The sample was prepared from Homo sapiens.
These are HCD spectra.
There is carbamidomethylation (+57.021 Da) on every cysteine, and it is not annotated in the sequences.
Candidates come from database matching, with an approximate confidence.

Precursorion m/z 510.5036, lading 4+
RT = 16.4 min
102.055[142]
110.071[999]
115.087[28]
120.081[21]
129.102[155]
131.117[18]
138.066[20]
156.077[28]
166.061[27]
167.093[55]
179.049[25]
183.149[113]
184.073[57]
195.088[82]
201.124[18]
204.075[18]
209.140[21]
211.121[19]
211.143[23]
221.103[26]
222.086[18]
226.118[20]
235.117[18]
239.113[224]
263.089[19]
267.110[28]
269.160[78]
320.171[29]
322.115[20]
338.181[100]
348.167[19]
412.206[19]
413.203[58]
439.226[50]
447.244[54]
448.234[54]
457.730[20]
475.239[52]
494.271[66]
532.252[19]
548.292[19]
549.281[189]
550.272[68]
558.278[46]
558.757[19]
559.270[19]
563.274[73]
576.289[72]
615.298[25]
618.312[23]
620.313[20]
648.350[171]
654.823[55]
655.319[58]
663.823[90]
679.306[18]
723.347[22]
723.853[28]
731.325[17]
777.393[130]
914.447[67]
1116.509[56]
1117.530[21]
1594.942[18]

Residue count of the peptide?
Peptide length = 17 residues.

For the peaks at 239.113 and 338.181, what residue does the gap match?
Difference 99.068, in line with valine (V) (residue mass 99.068).

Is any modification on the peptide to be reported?
No modification to report.

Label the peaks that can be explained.
179.049 (y1 +C), 448.234 (y3 +LR), 549.281 (y4 +T), 648.350 (y5 +V), 777.393 (y6 +E), 914.447 (y7 +H), 457.730 (y7++), 1116.509 (y9 +SD), 558.757 (y9++), 615.298 (y10++ +I), 663.823 (y11++ +P), 239.113 (b2 +TH), 338.181 (b3 +V), 439.226 (b4 +T), 576.289 (b5 +H), 563.274 (b10++), 532.252 (y4-NH3), 654.823 (y11-H2O++), 655.319 (y11-NH3++), 723.347 (y12-H2O++), 221.103 (b2-H2O), 320.171 (b3-H2O), 558.278 (b5-H2O), 348.167 (b6-H2O++), 211.121 (a2), 548.292 (a5), 183.149 (PI-CO internal), 201.124 (VT internal), 211.143 (PI internal), 235.117 (HP internal), 267.110 (HE internal), 413.203 (PISD internal), 475.239 (HVTH internal), 679.306 (PISDHE internal), 102.055 (E immonium), 110.071 (H immonium), 723.853 (y12-H2O++ 13C)

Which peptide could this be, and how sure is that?
THVTHHPISDHEVTLRC
Certainty: 99%

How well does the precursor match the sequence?
The expected m/z is 510.5023, making the error +2.4 ppm.

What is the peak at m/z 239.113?
Ion: b2. m/z: 239.113. Corresponds to the first 2 residues (TH), charge 1+.